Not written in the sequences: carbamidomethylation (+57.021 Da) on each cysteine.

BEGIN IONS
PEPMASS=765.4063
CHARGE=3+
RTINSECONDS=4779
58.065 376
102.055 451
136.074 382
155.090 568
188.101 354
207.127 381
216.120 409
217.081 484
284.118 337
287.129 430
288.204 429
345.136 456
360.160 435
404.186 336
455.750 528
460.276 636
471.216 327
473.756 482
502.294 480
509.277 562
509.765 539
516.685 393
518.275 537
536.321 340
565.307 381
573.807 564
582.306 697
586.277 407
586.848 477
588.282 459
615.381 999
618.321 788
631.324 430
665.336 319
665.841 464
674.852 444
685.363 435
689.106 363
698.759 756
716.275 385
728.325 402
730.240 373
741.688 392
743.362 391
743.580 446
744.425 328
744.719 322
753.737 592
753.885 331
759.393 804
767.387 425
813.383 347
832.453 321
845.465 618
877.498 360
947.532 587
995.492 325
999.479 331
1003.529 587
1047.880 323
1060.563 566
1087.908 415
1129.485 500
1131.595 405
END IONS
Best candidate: LALEHALAGASEAGGTTELVDLR
Match confidence: 90%
PTMs: none | Formula: C98H164N28O35 | Theoretical neutral mass: 2293.1914 Da | Explained intensity: 29% | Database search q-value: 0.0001 | Organism: Haloferax mediterranei | Precursor neutral mass: 2293.197 Da | Residues whose order the peaks leave open: L1-A10, S11-E12, V20-D21, L22-R23
Fragment ions: immonium E = 102.055 | y2 = 288.204 | y8++ = 473.756 | y4 = 502.294 | b12++ = 582.306 | y5 = 615.381 | y13-H2O++ = 665.336 | b15-H2O++ = 665.841 | b15++ = 674.852 | y6 = 744.425 | p-H2O+++ = 759.393 | y7 = 845.465 | b10 = 947.532 | y9 = 1003.529 | y10 = 1060.563 | y11 = 1131.595

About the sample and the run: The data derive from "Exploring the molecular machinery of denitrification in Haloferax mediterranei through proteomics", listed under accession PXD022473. This sample is of Haloferax mediterranei ATCC 33500 origin. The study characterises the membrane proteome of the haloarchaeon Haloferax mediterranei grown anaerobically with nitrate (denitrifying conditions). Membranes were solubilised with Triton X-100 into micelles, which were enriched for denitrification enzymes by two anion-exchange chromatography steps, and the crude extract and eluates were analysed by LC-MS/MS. The peptides result from digestion with trypsin. Fragmentation mode: CID.